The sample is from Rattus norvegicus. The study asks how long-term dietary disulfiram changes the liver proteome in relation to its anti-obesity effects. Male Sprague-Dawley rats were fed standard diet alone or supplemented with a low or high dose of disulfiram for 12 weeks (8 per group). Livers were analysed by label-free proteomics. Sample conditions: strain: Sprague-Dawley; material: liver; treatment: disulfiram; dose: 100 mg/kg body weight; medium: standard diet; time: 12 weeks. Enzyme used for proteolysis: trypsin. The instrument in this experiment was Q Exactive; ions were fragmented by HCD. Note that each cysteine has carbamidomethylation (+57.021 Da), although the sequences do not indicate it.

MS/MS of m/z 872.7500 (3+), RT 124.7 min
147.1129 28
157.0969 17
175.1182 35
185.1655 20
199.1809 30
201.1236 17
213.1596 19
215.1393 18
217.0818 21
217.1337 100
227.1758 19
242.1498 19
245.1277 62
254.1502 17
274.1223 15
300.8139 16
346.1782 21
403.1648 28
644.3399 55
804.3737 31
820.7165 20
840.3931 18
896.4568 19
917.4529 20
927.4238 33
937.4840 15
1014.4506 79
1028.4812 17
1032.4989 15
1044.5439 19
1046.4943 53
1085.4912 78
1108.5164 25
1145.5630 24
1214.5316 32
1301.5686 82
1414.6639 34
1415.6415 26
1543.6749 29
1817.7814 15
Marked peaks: 147.11 [y1] | 840.39 [y6] | 927.42 [y7] | 1014.45 [y8] | 1085.49 [y9] | 1214.53 [y10] | 1301.57 [y11] | 1414.66 [y12] | 1108.52 [y19^2] | 820.72 [y21^3] | 157.10 [b2] | 254.15 [b3] | 346.18 [int(PFT)] | 403.16 [int(CLE)] | 644.34 [int(PFTQGI)]
Peptide candidates:
1) GVPFTQGICLELSEASSCEEFKK - almost certain
Modified residues: only the fixed ones | Chemical formula: C113H178N28O39S2 | Calculated monoisotopic mass: 2615.2247 Da | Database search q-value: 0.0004 | Precursor neutral mass: 2615.228 Da | Residues whose order the peaks leave open: G1-V2, T5-E11, C18-K22